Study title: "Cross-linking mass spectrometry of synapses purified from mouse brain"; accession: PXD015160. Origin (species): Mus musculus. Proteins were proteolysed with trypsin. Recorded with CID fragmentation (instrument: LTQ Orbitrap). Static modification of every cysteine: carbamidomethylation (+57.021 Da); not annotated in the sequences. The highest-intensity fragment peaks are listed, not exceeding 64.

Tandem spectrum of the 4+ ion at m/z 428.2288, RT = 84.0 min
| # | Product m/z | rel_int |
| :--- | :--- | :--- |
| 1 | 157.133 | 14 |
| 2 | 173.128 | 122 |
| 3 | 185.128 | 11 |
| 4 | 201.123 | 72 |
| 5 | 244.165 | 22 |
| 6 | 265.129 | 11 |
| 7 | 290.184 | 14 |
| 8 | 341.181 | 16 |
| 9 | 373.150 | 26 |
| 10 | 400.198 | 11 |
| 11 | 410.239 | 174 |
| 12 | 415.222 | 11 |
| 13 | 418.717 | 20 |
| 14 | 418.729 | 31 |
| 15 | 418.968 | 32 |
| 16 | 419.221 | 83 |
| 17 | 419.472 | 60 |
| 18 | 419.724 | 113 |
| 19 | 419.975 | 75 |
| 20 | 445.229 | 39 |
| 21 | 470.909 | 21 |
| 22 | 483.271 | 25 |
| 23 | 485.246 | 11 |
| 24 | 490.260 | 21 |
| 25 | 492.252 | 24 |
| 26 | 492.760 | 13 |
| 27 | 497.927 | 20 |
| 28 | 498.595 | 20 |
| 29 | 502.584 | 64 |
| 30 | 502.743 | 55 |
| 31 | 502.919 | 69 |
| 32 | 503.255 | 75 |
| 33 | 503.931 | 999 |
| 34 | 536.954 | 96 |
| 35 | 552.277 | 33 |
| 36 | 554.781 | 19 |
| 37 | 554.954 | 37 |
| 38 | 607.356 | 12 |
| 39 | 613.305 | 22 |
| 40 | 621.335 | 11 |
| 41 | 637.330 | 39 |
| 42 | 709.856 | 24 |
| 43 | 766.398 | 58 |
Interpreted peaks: 485.246 (y4) | 613.305 (y5 +Q) | 445.229 (y7²⁺ +YI) | 502.743 (y8²⁺ +D) | 552.277 (y9²⁺ +V) | 637.330 (y11²⁺ +GL) | 470.909 (y12³⁺ +H) | 503.931 (y13³⁺ +V) | 536.954 (y14³⁺ +V) | 201.123 (b2 +TV) | 607.356 (b6) | 492.760 (b9²⁺ +VDY) | 173.128 (a2)
Rank 1: TVVHGLVDYIQNHSK
Match confidence: high
PTMs: none; Molecular formula: C76H120N22O23; Precursor mass error: -2.1 ppm; Bond coverage: 10 of 14; Observed mass: 1708.886 Da; Residues whose order the peaks leave open: G5-L6, N12-K15